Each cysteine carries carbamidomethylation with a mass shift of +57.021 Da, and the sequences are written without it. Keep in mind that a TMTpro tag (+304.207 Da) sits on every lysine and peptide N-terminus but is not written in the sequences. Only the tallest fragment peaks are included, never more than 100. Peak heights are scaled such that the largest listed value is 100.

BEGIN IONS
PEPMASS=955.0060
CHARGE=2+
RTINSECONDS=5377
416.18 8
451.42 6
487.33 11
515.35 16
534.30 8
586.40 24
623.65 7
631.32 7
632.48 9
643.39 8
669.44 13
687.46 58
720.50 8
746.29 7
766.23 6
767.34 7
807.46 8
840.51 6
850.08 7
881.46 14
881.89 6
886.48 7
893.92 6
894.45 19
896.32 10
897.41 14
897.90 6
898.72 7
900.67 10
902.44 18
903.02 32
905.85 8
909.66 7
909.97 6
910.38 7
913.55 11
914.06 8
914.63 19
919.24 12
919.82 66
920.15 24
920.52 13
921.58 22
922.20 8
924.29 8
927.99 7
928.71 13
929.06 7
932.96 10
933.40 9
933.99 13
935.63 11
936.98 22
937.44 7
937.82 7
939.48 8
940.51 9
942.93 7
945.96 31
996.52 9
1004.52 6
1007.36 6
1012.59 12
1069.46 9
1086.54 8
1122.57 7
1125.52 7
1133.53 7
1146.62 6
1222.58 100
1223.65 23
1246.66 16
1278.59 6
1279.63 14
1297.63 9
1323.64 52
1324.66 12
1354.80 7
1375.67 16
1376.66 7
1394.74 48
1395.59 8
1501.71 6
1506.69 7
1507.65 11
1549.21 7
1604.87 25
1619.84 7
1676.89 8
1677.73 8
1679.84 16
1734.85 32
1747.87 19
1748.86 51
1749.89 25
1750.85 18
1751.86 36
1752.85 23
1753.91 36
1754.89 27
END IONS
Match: PIATPEVYAEMLDR
Confidence: 0.99
Mods: only the fixed ones
Backbone bonds with an ion: 12 of 13
Annotation:
| m/z | ion |
|---|---|
| 487.33 | a2 |
| 515.35 | b2 |
| 534.30 | y4 |
| 586.40 | b3 |
| 669.44 | b4-H2O |
| 687.46 | b4 |
| 897.41 | y7 |
| 913.55 | b6 |
| 945.96 | precursor-H2O++ |
| 996.52 | y8 |
| 1012.59 | b7 |
| 1125.52 | y9 |
| 1222.58 | y10 |
| 1223.65 | y10 13C |
| 1246.66 | b9 |
| 1323.64 | y11 |
| 1324.66 | y11 13C |
| 1375.67 | b10 |
| 1394.74 | y12 |
| 1395.59 | y12 13C |
| 1506.69 | b11 |
| 1507.65 | y13 |
| 1619.84 | b12 |
| 1734.85 | b13 |

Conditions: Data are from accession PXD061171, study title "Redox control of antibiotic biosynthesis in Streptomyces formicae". Species sampled: Streptomyces formicae. Recorded for this sample: material: whole-cell biomass; medium: SFM agar; time: 5 days growth. Protein digestion was performed with trypsin. Tandem mass spectra were obtained on Orbitrap Eclipse by means of CID fragmentation. MS2 resolution: low (0.5 m/z tolerance).